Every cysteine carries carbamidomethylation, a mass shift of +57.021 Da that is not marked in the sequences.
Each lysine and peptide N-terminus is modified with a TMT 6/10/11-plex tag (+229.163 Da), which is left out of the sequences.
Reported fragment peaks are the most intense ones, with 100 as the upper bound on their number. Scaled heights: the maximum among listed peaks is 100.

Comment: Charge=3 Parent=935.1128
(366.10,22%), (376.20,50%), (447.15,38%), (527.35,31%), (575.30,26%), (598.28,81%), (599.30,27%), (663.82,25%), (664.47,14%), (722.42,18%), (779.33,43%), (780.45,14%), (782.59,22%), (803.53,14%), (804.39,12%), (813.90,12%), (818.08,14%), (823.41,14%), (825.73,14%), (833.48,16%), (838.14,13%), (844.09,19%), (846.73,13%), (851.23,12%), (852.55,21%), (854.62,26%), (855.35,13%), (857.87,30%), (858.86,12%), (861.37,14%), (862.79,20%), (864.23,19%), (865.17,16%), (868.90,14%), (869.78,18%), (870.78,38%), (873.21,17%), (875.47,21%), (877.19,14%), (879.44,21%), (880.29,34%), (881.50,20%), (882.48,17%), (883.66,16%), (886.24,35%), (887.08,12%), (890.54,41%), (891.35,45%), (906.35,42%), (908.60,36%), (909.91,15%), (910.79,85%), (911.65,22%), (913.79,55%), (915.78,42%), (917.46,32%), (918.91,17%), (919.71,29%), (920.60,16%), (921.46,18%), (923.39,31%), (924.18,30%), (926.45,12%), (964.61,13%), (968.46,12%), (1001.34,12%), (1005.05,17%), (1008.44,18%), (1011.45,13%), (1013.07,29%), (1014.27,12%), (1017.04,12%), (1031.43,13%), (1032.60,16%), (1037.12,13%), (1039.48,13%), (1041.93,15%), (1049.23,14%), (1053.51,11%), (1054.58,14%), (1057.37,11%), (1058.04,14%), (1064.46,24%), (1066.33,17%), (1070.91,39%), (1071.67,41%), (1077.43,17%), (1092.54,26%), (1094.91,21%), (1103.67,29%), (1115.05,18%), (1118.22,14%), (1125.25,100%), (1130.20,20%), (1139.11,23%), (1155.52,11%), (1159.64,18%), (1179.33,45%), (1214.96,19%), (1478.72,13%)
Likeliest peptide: SPLAPSEGAGS[+79.9663]DVFDGDLGM[+15.9949]GAAK
Estimated confidence: near certain
Next best: none
Mods: phosphorylation on S11 and oxidation on M20
Molecular formula: C111[13C]8H190N27[15N]2O44PS
Explained intensity: 24%
Backbone bonds with an ion: 10 of 23
Protein: Receptor tyrosine-protein kinase erbB-2 (ERBB2, P04626)
Order taken from the database: S1-L3, P5-G8, G10-D15, G16-L18, G21-A22
Fragment matches: 376.20 y(1), 447.15 y(2), 527.35 b(3), 575.30 y(4), 598.28 b(4), 599.30 b(4) iso1, 722.42 y(5), 779.33 y(6), 780.45 y(6) iso1, 870.78 b(15)²⁺, 968.46 b(8), 1011.45 y(18)²⁺ or a(9), 1013.07 b(18)²⁺, 1039.48 b(9), 1064.46 y(9), 1103.67 y(20)²⁺, 1115.05 b(20)²⁺, 1139.11 y(21)²⁺, 1179.33 b(22)²⁺ or y(10)

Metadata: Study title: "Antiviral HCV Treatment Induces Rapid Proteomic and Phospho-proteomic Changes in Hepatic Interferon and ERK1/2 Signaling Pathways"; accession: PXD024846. Derived from Homo sapiens. Lysates reduced, alkylated, methanol/chloroform precipitated, LysC/trypsin digested, TMT10plex labelled, pooled; Fe-NTA phosphopeptide enrichment; nanoLC C18 Orbitrap, SPS-MS3 (HCD) and a second HCD-MS2 ion-trap analysis. Mass spectrometer: Orbitrap Fusion. Fragment tolerance: 0.5 m/z.